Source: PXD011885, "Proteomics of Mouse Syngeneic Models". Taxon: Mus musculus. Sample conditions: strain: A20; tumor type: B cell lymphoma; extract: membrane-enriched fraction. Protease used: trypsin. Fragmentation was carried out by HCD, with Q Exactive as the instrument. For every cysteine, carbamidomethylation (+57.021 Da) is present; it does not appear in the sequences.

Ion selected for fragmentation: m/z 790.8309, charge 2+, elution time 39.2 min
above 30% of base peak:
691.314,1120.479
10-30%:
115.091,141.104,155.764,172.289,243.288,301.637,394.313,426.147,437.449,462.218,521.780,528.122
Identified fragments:
y6 691.314
y10 1120.479
Assignment: MNGGTPTCAPCTEGK
Confidence: tentative
Other contenders: none
Precursor neutral mass: 1579.647 Da